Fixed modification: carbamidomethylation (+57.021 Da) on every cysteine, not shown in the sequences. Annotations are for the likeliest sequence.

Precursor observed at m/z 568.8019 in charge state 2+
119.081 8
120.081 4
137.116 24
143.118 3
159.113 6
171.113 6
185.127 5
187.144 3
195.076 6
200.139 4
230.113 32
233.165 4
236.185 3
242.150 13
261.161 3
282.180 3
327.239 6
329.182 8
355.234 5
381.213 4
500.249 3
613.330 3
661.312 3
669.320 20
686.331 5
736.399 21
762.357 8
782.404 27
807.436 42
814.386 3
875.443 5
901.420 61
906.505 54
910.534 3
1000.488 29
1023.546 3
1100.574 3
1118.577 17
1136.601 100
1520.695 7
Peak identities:
185.127: y1
500.249: y3
686.331: y4
814.386: y5
901.420: y6
1000.488: y7
236.185: b2
1136.601: precursor
First choice: K[+8.0142]VSQWWER[+10.0083] [confident]
Modifications: a heavy SILAC label on K1 and a heavy SILAC label on R8
Molecular formula: C40[13C]12H75N9[15N]6O13
Precursor error: -0.1 ppm
Cleavages seen: 6 of 7
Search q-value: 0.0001
Protein match: Very-long-chain (3R)-3-hydroxyacyl-CoA dehydratase 3 (HACD3, Q9P035)
Protein positions: 85-92
Taxon: Homo sapiens
Precursor neutral mass: 1135.589 Da
Order not shown by the fragments: W6-E7

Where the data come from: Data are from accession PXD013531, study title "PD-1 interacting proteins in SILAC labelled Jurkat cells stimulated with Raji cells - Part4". Taxonomy: Homo sapiens. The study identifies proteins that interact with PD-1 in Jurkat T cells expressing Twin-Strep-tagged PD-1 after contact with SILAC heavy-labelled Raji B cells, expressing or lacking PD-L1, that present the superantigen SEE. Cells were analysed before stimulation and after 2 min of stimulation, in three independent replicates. Sample conditions: strain: Jurkat T cells with heavy-labelled Raji B cells; material: PD-1-OST affinity-purified complexes from cell lysate; extract: Strep-Tactin affinity purification. Digest: trypsin. Data acquired on Orbitrap Fusion Lumos. Peaks come from MaxQuant's processed lists, in which most multiply charged fragments are given as 1+.